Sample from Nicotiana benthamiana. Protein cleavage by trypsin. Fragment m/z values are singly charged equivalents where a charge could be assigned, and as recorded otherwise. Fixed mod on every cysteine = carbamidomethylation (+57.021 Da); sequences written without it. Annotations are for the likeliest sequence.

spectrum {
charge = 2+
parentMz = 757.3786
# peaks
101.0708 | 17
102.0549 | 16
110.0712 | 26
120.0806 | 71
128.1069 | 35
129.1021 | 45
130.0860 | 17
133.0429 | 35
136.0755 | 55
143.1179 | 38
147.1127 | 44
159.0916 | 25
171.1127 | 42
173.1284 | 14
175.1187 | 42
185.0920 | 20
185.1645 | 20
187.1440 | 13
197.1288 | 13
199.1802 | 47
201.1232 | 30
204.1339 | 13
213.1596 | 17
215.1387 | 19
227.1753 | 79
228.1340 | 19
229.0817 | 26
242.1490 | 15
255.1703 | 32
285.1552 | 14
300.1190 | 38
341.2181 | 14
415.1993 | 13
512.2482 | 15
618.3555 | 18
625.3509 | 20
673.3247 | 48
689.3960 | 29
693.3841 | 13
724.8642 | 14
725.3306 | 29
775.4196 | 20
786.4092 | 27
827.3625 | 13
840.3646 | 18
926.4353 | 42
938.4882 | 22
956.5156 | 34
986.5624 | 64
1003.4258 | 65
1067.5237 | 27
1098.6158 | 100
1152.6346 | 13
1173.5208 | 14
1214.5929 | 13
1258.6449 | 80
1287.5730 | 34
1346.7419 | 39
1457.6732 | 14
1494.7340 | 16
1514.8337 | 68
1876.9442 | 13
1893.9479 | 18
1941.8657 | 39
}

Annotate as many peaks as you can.
mz,ion
175.12,y1
725.33,y5
840.36,y6
1003.43,y7
1173.52,y9
1287.57,y10
227.18,b2
341.22,b3
199.18,a2
285.16,int. ING
136.08,imm Y
159.09,imm W

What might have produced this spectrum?
IINGIYDWSYNR, 99%

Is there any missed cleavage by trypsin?
It has none.

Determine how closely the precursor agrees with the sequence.
The m/z should be 757.3753 in theory, so the error is +4.3 ppm.

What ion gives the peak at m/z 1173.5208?
m/z 1173.5208: y9, the last 9 residues (GIYDWSYNR), charge 1+.